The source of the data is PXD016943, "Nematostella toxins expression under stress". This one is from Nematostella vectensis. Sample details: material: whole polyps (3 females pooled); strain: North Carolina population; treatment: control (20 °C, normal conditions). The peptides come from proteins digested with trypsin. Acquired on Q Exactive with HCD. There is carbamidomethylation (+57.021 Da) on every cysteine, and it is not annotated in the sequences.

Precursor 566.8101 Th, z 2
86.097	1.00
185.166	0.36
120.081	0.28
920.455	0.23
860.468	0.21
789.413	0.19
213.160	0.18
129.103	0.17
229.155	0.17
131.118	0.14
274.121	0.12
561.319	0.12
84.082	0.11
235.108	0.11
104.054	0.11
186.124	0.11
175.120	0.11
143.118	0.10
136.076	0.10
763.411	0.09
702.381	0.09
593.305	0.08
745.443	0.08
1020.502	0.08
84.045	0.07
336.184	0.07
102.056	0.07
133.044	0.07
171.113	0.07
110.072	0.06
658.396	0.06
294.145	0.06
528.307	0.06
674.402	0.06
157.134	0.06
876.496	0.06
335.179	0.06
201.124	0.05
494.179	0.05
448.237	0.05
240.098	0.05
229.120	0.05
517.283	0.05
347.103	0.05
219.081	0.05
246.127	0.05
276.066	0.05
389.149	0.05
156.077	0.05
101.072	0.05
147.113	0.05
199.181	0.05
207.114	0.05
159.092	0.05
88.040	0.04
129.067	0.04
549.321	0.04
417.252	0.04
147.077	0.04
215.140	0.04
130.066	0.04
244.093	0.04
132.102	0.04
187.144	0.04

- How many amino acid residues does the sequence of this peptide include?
  Residue count: 10.

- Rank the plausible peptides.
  {"VLMSGLDIER": 0.99}

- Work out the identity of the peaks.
  86.097 → immonium L/I
185.166 → a2
920.455 → y8
789.413 → y7
213.160 → b2
104.054 → immonium M
175.120 → y1
702.381 → y6
84.045 → immonium E-H2O
102.056 → immonium E
88.040 → immonium D
417.252 → y3